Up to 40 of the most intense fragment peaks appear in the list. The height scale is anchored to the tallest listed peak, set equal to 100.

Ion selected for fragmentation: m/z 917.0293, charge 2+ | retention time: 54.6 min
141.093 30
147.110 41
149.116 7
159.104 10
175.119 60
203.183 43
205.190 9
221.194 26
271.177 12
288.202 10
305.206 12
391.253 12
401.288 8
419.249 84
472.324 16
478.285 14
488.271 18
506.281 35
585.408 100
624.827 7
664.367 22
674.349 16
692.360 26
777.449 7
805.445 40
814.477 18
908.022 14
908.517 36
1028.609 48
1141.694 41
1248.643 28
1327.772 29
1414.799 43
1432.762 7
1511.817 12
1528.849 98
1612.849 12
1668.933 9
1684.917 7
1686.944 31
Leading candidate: (+304.21)-NSWLLTNDIALIR
Match probability: 99%
PTMs: an iTRAQ 8-plex tag on the N-terminus
Chemical formula: C76[13C]7H137N22[15N]O23
Observed mass: 1832.044 Da
Termini: one end was not made by the enzyme
Annotation: 175.119 (y(1)), 271.177 (y(2)-NH3), 288.202 (y(2)), 401.288 (y(3)), 419.249 (b(1)), 472.324 (y(4)), 478.285 (a(2)), 488.271 (b(2)-H2O), 506.281 (b(2)), 585.408 (y(5)), 664.367 (a(3)), 674.349 (b(3)-H2O), 692.360 (b(3)), 777.449 (a(4)), 805.445 (b(4)), 814.477 (y(7)), 908.022 (prec-H2O^2+), 908.517 (prec-NH3^2+), 1028.609 (y(9)), 1141.694 (y(10)), 1248.643 (b(8)), 1327.772 (y(11)), 1414.799 (y(12)), 1432.762 (b(10)), 1528.849 (b(11)-NH3)

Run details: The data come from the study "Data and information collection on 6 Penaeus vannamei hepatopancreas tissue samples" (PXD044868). The origin of the sample is Penaeus vannamei. The protease used was trypsin. Measured on Q Exactive HF.